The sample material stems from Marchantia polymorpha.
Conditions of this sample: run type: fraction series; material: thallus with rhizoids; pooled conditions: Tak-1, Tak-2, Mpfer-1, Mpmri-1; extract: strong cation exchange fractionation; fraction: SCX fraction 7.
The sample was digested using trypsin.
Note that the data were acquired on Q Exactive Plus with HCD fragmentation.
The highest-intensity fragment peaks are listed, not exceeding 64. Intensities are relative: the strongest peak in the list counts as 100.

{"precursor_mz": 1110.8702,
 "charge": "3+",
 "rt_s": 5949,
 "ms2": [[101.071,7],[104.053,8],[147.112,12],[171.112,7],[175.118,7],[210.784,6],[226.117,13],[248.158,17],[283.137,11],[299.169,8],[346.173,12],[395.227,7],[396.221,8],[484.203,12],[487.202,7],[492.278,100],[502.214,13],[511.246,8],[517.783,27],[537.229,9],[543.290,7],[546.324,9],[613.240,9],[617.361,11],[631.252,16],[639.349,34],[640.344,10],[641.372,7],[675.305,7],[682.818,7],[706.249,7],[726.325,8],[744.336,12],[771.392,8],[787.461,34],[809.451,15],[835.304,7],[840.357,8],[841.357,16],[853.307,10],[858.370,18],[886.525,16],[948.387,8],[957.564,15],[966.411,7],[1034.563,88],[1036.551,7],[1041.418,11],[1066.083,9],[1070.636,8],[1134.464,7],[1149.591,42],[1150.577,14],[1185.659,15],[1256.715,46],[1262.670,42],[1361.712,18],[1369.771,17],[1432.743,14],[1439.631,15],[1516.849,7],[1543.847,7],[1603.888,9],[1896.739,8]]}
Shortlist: {"GSDLEELNPYFETGSMQAVLDPQGLFPFTK": 0.90}
PTMs: none | Formula: C151H224N34O49S | Error: +2.6 ppm | Share of listed intensity explained: 61% | Cleavages seen: 13 of 29 | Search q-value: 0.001 | Order not fixed by the main ion series: G1-E5, P9-V19, P22-Q23, G24-L25
Explained peaks: 147.112 = y1+, 248.158 = y2+, 395.227 = y3+, 492.278 = y4+, 639.349 = y5+, 809.451 = y7+, 1034.563 = y9+, 517.783 = y9++, 1149.591 = y10+, 1262.670 = y11+, 502.214 = b5+, 631.252 = b6+, 744.336 = b7+, 858.370 = b8+, 396.221 = y7-H2O++, 484.203 = b5-H2O+, 613.240 = b6-H2O+, 726.325 = b7-H2O+, 840.357 = b8-H2O+, 841.357 = b8-NH3+, 171.112 = internal-AV, 226.117 = internal-PQ, 283.137 = internal-PQG, 299.169 = internal-QAV, 346.173 = internal-PFT, 487.202 = internal-DLEE, 537.229 = internal-PYFE, 543.290 = internal-PQGLF, 640.344 = internal-PQGLFP, 101.071 = immonium Q, 104.053 = immonium M
Probable second peptide in the scan: SGETEDSFIADLAVGLATGQIK [z=2] - 546.324 = y5+, 617.361 = y6+, 706.249 = b7+, 787.461 = y8+, 886.525 = y9+, 957.564 = y10+, 1256.715 = y13+, 1603.888 = y16+